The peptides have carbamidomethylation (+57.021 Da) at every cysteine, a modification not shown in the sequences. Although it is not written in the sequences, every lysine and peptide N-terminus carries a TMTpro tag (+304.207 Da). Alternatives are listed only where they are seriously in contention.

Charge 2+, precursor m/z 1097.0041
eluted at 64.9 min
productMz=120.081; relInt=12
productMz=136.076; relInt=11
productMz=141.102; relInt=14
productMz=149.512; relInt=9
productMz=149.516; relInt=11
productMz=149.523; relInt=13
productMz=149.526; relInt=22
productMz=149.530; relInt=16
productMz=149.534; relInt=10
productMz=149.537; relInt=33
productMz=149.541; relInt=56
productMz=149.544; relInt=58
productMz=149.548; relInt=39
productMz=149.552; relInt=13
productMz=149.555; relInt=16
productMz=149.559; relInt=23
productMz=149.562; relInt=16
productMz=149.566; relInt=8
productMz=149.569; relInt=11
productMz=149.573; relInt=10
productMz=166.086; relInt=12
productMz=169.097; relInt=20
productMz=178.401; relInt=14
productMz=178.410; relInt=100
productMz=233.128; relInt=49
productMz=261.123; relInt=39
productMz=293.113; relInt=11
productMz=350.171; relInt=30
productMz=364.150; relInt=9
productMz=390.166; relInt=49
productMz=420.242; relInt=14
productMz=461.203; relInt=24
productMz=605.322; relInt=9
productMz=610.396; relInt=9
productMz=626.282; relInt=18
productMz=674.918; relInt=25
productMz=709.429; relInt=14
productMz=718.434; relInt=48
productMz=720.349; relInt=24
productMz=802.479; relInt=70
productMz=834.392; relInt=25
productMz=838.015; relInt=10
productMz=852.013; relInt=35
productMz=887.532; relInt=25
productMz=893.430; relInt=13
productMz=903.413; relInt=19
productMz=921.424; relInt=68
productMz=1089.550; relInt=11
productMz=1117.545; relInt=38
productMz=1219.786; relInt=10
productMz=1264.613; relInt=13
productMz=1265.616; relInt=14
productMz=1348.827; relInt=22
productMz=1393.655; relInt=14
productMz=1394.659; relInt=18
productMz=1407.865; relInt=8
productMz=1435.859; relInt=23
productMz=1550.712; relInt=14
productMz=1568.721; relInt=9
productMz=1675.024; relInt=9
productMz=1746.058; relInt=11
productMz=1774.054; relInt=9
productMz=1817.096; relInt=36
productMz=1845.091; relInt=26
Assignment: DANDNSPVFESSPYEAF
ID confidence: very high
Chemical formula: C91[13C]7H138N20[15N]2O35
Backbone bonds with an ion: 10 of 16
Protein: Protocadherin Fat 1 (FAT1, Q14517)
Taxon: Homo sapiens
Measured neutral mass: 2191.994 Da
Residues the ladder does not order: A2-N3, P7-V8, P13-A16
Labelled peaks:
m/z 166.09: y1+ +F
m/z 626.28: y5+
m/z 420.24: b1+ +D
m/z 605.32: b3+ +AN
m/z 720.35: b4+ +D
m/z 834.39: b5+ +N
m/z 921.42: b6+ +S
m/z 1117.55: b8+ +PV
m/z 1264.61: b9+ +F
m/z 1393.66: b10+ +E
m/z 903.41: b6-H2O+
m/z 893.43: a6+
m/z 1089.55: a8+
m/z 120.08: imm. F
m/z 136.08: imm. Y
m/z 1265.62: b9+ isotope
m/z 1394.66: b10+ isotope

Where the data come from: Organism of origin: Homo sapiens. Sample conditions: strain: HCT116; material: cell lysate; extract: soluble fraction after 48-58 °C heat gradient; multiplexed treatments: water control, O-acetyl-ADP-ribose, ADP-ribose, nicotinamide, NAD, AMP (1 mM each). Protein digestion was performed with trypsin. Setup: Orbitrap Fusion Lumos, HCD.